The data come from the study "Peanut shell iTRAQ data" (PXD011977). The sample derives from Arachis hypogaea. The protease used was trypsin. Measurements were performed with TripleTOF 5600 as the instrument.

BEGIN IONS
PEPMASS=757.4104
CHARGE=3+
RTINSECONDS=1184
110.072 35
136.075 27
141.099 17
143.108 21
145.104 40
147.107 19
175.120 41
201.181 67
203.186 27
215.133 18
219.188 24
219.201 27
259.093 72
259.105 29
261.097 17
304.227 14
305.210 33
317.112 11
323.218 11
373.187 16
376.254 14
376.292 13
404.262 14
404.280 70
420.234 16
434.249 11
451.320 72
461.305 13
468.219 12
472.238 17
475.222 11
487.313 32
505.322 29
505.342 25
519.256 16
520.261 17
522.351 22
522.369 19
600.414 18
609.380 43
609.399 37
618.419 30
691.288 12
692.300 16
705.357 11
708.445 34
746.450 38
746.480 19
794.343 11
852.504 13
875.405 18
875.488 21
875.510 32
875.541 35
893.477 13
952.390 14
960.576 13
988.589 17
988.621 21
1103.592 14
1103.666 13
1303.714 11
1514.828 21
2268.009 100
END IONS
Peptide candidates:
#1 (itraq8)-VTIQEIDNSNGSVSAK(itraq8) - very high
Theoretical neutral mass: 2269.2375 Da; Backbone bonds with an ion: 11 of 15; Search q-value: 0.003; Protein match: Bet v I/Major latex protein domain-containing protein (Ahy_A08g040489, A0A445BZQ8); Location: 102-117; Residues the ladder does not order: D7-N10, G11-S12
Peak assignments: 305.210: cleaved tag; 376.292: a1; 404.280: b1; 451.320: y1; 472.238: TIQE internal; 487.313: b2-18; 505.322: b2; 522.351: y2; 600.414: b3-18; 609.380: y3; 618.419: b3; 708.445: y4; 746.480: b4; 852.504: y6; 875.510: b5; 988.589: b6